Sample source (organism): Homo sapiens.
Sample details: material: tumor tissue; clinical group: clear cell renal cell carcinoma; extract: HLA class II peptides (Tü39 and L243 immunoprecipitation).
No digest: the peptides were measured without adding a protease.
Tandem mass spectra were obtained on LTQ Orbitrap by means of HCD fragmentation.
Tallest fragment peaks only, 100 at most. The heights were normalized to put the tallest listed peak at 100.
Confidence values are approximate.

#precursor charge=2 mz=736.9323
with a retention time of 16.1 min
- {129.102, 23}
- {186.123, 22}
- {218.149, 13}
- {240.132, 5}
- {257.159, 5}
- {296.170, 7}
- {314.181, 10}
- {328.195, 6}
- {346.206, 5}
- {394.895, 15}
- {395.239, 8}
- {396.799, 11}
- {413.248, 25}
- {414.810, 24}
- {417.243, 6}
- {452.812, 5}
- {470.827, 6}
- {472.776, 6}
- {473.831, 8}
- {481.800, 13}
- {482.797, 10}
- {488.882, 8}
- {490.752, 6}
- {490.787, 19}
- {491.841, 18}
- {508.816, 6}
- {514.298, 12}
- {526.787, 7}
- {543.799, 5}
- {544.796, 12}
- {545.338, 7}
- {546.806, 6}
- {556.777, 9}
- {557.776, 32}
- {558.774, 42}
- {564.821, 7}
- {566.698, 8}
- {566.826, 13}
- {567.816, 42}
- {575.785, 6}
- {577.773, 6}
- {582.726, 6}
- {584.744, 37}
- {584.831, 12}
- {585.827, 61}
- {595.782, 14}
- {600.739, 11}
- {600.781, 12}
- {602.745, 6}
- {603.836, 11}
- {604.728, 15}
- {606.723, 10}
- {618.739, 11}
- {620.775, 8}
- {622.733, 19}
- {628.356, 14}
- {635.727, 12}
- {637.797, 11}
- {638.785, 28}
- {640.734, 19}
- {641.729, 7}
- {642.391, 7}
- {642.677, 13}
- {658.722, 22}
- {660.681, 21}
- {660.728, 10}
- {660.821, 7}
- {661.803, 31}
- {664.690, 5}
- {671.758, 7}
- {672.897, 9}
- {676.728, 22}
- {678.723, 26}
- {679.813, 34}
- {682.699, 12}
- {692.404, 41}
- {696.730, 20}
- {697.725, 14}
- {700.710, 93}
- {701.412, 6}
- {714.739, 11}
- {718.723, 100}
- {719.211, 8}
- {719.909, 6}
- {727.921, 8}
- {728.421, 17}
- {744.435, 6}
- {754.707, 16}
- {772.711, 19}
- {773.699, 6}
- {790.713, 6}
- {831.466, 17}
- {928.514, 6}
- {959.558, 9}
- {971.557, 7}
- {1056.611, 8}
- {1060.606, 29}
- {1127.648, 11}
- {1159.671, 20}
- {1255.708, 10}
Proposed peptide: GAGKVTKSAQKAQKA
Probability correct: 99%
Modifications: none
Monoisotopic mass: 1471.8471 Da
Matched intensity: 20%
Bonds covered: 11 of 14
Assigned peaks:
218.15  y2
346.21  y3
417.24  y4
545.34  y5
744.44  y7
831.47  y8
959.56  y9
1060.61  y10
1159.67  y11
672.90  y13^2
314.18  b4
413.25  b5
514.30  b6
642.39  b7
928.51  b10
1056.61  b11
1127.65  b12
1255.71  b13
628.36  b13^2
692.40  b14^2
328.20  y3-H2O
296.17  b4-H2O
395.24  b5-H2O
727.92  precursor-H2O^2
728.42  precursor-NH3^2